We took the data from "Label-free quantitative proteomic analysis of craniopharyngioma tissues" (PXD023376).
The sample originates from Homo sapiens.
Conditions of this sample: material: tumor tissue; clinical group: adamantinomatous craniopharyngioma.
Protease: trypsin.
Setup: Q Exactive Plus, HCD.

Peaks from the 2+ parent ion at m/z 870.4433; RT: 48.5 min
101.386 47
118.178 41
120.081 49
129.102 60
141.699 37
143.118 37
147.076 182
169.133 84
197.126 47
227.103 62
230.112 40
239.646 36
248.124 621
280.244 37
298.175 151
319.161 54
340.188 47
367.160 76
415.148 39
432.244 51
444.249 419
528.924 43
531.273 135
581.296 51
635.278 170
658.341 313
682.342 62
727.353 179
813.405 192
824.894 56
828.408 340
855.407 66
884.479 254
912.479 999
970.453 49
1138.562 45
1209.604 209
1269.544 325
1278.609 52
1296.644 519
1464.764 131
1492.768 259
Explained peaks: y1 = 147.08, y2 = 248.12, y4 = 444.25, y5 = 531.27, y8 = 828.41, b7 = 813.41, b8 = 912.48, b10 = 1138.56, b11 = 1209.60, b12 = 1296.64, b14 = 1492.77, y2-H2O = 230.11, b12-H2O = 1278.61, a8 = 884.48, a14 = 1464.76, internal VP-CO = 169.13, internal VP = 197.13, internal PE = 227.10, internal PVT = 298.18, internal PEASPV = 581.30
Peptide candidates: {"VVEREEAVPEASPVTQ": 0.90}
Modifications: none; Chemical formula: C74H122N20O28; Precursor error: -1.0 ppm; Share of listed intensity explained: 72%; Backbone bonds with an ion: 7 of 15; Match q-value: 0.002; From protein: Band 4.1-like protein 2 (EPB41L2, O43491); Neutral mass: 1738.872 Da